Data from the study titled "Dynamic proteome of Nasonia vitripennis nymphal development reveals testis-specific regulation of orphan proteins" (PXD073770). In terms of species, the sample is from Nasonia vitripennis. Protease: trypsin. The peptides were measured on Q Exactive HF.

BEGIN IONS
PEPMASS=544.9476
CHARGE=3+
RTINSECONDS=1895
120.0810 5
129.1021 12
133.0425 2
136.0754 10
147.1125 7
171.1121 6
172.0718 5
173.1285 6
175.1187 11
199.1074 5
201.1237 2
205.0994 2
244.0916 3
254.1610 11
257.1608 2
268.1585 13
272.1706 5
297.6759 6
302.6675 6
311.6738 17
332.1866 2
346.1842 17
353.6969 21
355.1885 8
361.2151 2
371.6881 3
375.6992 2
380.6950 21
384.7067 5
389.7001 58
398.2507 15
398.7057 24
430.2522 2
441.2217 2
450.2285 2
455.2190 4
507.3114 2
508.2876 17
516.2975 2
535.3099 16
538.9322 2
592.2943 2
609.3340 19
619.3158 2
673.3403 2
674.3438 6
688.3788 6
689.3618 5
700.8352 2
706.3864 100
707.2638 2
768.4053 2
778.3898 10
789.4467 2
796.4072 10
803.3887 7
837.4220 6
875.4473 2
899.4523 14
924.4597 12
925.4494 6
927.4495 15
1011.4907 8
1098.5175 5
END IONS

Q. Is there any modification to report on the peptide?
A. None to report.

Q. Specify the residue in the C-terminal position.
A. Arginine, symbol R.

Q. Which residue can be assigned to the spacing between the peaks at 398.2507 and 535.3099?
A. The residue matching the gap of 137.0592 is histidine (H), residue mass 137.0589.

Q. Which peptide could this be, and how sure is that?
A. RIQHSSSMPTFSVR
Confidence in the match: 99%

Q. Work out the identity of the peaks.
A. y1 = 175.1187; y3 = 361.2151; y4 = 508.2876; y5 = 609.3340; y6 = 706.3864; y6^2 = 353.6969; y7 = 837.4220; y8 = 924.4597; y9 = 1011.4907; y10 = 1098.5175; b3 = 398.2507; b4 = 535.3099; b4^2 = 268.1585; b5^2 = 311.6738; b6^2 = 355.1885; b7 = 796.4072; b7^2 = 398.7057; b8 = 927.4495; y2-NH3 = 257.1608; y6-H2O = 688.3788; y6-NH3 = 689.3618; b5-H2O^2 = 302.6675; b6-H2O^2 = 346.1842; b7-H2O = 778.3898; b7-H2O^2 = 389.7001; b8-H2O^2 = 455.2190; a4 = 507.3114; a7 = 768.4053; a8 = 899.4523; int(PT-CO) = 171.1121; int(PT) = 199.1074; imm(F) = 120.0810

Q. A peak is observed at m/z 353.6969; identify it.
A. m/z 353.6969 is y6^2: the last 6 residues (PTFSVR), charge 2+.

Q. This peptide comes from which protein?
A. 60S ribosomal protein L18a (100117500, A0A7M7H862), residues 157 to 170.

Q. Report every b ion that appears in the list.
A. b3, b4, b5, b6, b7 and b8.

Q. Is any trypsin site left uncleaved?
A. n = 1; after R1.